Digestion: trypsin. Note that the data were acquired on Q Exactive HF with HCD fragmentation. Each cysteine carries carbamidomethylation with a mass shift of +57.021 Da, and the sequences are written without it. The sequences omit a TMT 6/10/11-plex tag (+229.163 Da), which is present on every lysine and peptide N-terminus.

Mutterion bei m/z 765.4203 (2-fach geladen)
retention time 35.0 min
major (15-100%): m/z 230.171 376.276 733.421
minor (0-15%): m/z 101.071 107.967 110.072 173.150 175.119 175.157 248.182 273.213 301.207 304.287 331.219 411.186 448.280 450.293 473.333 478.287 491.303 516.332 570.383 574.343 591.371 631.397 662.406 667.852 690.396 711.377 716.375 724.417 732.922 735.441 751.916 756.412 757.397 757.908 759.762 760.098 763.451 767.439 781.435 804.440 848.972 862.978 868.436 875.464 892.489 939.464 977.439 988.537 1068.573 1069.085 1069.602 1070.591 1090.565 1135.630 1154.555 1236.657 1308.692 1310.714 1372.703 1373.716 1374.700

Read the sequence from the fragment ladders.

Precursor (2+) at m/z 765.4203: neutral mass 1528.826 Da.

The y ladder begins at 19.018 (water plus a proton) and is read from the C-terminus:
y1 376.276: +357.258 = K(+229.16)
y2 491.303: +115.027 = D
y? 868.436: +377.133 = a gap that this step does not resolve
y? 939.464: +71.028 = A
From the final y ion to the full peptide (MH+): 590.37 = a gap that this step does not resolve

b series, read from the N-terminus, beginning at a proton (1.007):
b1 331.219: +330.212 = T with the terminal +229.16
b2 478.287: +147.068 = F
b3 591.371: +113.084 = L/I
b4 662.406: +71.035 = A
b5 763.451: +101.045 = T
b6 892.489: +129.038 = E
b8 1154.555: +262.066 = a gap that could be D + M(+15.99), or M + M
The gap from the last b ion to the whole peptide (MH+, less water) is 357.27, which corresponds to K(+229.16)

From b 892.489, y 491.303 and the neutral mass: 147.05 = M(+15.99)

Assigned peptide TFLATEM[Oxidation]DK, theoretical mass 1528.821 Da. The masses do not tell L from I, so that choice is not read from the ladders.

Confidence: 0.99
Interpreted peaks: y1 (376.28) | y2 (491.30) | y5 (868.44) | y6 (939.46) | b1 (331.22) | b2 (478.29) | b3 (591.37) | b4 (662.41) | b5 (763.45) | b6 (892.49) | b8 (1154.56) | y3-CH4SO (574.34) | y6-CH4SO (875.46) | b8-CH4SO (1090.57) | a2 (450.29) | prec-CH4SO^2 (733.42) | prec-H2O^2 (756.41) | intact tag (230.17)